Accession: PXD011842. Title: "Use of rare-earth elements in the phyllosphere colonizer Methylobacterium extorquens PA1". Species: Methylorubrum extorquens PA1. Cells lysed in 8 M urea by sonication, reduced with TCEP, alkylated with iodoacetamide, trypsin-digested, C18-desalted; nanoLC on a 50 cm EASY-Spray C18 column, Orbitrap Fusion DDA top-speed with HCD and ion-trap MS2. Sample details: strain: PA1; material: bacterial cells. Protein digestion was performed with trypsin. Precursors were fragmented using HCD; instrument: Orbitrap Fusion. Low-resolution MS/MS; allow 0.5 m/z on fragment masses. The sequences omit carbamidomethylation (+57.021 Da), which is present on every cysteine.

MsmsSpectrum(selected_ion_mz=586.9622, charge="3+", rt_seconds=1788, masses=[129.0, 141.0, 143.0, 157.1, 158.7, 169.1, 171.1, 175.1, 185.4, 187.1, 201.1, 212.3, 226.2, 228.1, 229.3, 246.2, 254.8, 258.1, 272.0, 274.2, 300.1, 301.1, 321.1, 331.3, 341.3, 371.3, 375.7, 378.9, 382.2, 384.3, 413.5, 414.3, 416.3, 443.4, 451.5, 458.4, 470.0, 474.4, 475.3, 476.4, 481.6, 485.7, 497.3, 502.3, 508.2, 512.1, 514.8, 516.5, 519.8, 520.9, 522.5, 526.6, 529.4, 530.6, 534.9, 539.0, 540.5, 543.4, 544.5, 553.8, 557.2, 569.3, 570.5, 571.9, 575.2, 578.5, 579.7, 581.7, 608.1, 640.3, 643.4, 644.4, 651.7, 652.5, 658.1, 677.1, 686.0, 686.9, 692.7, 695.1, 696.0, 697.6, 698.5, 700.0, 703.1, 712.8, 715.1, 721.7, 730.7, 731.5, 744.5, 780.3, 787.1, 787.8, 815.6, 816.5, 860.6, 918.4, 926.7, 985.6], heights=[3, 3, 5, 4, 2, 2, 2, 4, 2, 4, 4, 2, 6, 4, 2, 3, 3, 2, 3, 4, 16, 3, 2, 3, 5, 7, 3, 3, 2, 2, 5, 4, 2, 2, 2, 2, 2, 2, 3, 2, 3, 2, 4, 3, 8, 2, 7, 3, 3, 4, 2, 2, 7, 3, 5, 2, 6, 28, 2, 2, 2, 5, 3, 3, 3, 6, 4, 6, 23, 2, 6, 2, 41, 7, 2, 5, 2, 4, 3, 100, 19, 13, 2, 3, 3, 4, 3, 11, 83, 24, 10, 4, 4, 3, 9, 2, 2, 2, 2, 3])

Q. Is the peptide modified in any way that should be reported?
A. No.

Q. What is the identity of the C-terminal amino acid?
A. Arginine (R).

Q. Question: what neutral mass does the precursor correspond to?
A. 1757.865 Da, which is the difference m/z − 1.00728 multiplied by 3.

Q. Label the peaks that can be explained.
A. 529.4 [y5] | 543.4 [y11++] | 608.1 [y12++ +E] | 651.7 [y13++ +S] | 695.1 [y14++ +S] | 730.7 [y15++ +A] | 187.1 [b2 +AD] | 371.3 [b4 +IA] | 721.7 [y15-H2O++ or y15-NH3++] | 530.6 [y5 13C]

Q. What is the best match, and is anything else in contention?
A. ADIASSEGNGTARPSLGR
Confidence: confident

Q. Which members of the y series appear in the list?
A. y5, y11, y12, y13, y14 and y15.

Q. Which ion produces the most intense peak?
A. The signal at m/z 695.1 is annotated y14++: the last 14 residues (SSEGNGTARPSLGR), charge 2+.